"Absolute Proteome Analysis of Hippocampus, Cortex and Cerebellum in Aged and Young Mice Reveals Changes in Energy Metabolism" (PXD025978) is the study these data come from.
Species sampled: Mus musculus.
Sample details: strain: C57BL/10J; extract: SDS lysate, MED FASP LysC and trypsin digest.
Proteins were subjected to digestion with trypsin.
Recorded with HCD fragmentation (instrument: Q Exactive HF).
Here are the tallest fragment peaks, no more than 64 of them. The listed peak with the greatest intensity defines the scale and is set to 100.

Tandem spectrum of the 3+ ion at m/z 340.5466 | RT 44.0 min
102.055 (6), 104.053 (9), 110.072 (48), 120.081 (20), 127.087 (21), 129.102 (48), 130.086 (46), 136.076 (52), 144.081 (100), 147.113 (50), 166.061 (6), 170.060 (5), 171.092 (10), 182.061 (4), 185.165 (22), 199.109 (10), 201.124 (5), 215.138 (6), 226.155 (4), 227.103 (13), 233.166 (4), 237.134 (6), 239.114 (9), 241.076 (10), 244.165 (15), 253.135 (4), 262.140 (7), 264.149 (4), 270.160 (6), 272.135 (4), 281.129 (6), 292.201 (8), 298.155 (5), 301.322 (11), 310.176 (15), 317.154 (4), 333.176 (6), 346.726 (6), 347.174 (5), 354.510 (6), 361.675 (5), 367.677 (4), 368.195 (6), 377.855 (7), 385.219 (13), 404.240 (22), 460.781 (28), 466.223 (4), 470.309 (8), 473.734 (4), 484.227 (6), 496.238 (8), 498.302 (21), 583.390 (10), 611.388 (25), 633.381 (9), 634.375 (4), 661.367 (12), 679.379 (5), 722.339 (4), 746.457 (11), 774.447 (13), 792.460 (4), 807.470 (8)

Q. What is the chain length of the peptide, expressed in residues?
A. It has 8 residues.

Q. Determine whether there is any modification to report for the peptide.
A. Modifications to report: none.

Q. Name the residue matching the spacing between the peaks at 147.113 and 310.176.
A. Gap of 163.063 observed, consistent with residue mass 163.063 for tyrosine (Y).

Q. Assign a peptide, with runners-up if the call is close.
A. VIDRILYK
Assignment confidence: confident, 99%

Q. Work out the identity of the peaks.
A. y1-H2O (129.102), y1-NH3 (130.086), Y immonium (136.076), y1 (147.113), a2 (185.165), y2 (310.176), y5 2+ (346.726), int(IDR) (385.219), y6 2+ (404.240), y7 2+ (460.781), int(IDRI) (498.302), y6 (807.470)

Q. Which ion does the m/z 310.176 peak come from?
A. It is y2 at m/z 310.176: the last 2 residues (YK), charge 1+.

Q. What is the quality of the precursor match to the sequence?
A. The theoretical value, m/z 340.5464, yields a relative error of +0.4 ppm.

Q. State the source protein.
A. Splicing factor 3B subunit 1 (Sf3b1, Q99NB9), residues 555 to 562.